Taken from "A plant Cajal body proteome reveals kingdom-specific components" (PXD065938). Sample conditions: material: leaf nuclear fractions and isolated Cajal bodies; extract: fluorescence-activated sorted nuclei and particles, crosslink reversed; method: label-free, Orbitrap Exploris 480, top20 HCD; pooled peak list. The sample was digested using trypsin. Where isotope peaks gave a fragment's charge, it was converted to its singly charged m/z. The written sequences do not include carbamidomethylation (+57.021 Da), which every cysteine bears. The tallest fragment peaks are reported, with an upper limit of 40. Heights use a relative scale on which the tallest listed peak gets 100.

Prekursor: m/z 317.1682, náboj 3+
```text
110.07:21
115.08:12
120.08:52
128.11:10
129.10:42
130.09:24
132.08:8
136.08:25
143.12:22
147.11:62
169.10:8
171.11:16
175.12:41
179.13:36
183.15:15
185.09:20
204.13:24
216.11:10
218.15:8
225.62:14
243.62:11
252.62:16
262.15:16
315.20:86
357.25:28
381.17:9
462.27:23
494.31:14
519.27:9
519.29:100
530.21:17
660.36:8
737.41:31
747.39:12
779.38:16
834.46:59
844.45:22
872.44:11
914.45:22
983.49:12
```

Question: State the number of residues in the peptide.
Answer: 8 residues long.

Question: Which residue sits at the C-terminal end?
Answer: Lysine (K)

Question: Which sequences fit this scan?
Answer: DPGWHPIK
Certainty: almost certain, 99%

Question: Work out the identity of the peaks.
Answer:
110.07	immonium H
129.10	y(1)-H2O
130.09	y(1)-NH3
147.11	y(1)
179.13	y(3) 2+
185.09	a(2)
357.25	y(3)
381.17	int GWH
494.31	y(4)
737.41	y(6)
834.46	y(7)

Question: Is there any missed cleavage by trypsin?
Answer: Count: 0.

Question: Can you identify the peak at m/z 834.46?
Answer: At m/z 834.46 the ion is y(7), which denotes the last 7 residues (PGWHPIK), charge 1+.